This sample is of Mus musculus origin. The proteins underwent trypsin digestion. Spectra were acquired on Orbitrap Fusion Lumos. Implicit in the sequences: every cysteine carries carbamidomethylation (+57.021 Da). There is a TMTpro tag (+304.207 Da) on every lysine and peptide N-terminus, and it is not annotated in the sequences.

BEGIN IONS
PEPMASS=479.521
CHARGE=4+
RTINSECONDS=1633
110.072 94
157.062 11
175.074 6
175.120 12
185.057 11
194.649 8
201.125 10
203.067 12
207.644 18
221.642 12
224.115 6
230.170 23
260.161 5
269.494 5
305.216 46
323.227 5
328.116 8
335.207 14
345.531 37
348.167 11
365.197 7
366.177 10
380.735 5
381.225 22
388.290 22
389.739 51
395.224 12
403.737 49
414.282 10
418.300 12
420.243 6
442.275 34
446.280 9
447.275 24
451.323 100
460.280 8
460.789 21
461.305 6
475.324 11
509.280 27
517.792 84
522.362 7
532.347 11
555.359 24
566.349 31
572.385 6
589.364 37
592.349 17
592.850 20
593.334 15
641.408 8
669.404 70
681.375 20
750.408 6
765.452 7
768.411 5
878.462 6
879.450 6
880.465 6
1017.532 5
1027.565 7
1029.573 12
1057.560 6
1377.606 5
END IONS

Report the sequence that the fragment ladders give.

The 4+ precursor ion, m/z 479.521, has neutral mass 1914.055 Da.

From the C-terminus, the y series, with water plus one proton (19.018) as its origin:
y1 451.323: +432.305 = K(+304.21)
y2 566.349: +115.026 = D
y3 681.375: +115.026 = D
y4 768.411: +87.036 = S
Mass difference, last y ion to MH+: 1146.65 = an open gap

Take a proton (1.007) as the start and read the b series from the N-terminus:
b1 442.275: +441.268 = H with the terminal +304.21
b2 555.359: +113.084 = L/I
b3 669.404: +114.045 = N

Across the two ladders, b 669.404 to the complement of y 768.411: 478.25 = an open gap

Partial sequence: HLN<gap 478.25>SDDK. L = Leu or Ile.

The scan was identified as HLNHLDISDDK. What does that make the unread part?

The gap of 478.25 is HLDI, calculated 478.254.
The whole peptide comes to 1914.046 Da, against 1914.055 measured.

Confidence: 99%
Fragment annotation: 110.072 -> immonium H, 175.074 -> SD-CO internal, 185.057 -> SD-H2O internal, 201.125 -> IS internal, 203.067 -> SD internal, 221.642 -> b1++, 269.494 -> b4+++, 305.216 -> intact tag, 335.207 -> b3++, 345.531 -> b6+++, 365.197 -> LNH internal, 366.177 -> HLD internal, 395.224 -> b4-NH3++, 403.737 -> b4++, 414.282 -> a1, 442.275 -> b1, 451.323 -> y1, 460.280 -> b5++, 509.280 -> b6-NH3++, 517.792 -> b6++, 555.359 -> b2, 566.349 -> y2, 641.408 -> a3, 669.404 -> b3, 681.375 -> y3, 750.408 -> y4-H2O, 768.411 -> y4